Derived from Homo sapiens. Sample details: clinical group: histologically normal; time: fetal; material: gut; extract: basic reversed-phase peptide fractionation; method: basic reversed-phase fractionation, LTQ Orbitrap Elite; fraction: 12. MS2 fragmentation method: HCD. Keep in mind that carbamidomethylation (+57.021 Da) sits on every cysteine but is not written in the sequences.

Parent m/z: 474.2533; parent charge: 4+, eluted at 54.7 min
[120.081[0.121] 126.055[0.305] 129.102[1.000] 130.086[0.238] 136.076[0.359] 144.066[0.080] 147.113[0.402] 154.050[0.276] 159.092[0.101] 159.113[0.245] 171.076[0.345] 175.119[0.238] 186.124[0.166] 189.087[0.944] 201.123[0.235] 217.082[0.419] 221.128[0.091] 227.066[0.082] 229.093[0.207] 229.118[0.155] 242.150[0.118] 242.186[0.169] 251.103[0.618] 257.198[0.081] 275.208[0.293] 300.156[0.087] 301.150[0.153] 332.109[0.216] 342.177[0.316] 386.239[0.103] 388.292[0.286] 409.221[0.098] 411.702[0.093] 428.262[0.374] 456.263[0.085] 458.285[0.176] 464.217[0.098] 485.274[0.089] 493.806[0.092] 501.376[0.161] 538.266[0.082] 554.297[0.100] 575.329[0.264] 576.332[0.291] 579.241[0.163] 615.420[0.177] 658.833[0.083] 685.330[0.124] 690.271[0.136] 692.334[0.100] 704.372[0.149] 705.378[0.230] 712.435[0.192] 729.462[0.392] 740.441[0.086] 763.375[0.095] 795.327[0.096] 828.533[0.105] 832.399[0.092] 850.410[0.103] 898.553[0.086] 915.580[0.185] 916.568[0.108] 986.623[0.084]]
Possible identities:
* SEDYGKDLASVNNLLKK: very strong, 99%
Mods: none; Elemental formula: C82H136N22O29; Mass error: -0.1 ppm; Share of listed intensity explained: 47%; Bond coverage: 11 of 16; Residues the ladder does not order: S1-E2, Y4-L8
Peak annotations: 129.102 (y1-18), 130.086 (y1-17), 136.076 (immonium Y), 147.113 (y1), 189.087 (a2), 217.082 (b2), 257.198 (y2-18), 275.208 (y2), 300.156 (internal-DLA), 301.150 (internal-GKD), 332.109 (b3), 342.177 (internal-NNL), 388.292 (y3), 458.285 (y8^2), 464.217 (internal-DYGK), 493.806 (y9^2), 501.376 (y4), 615.420 (y5), 712.435 (y6-17), 729.462 (y6), 828.533 (y7)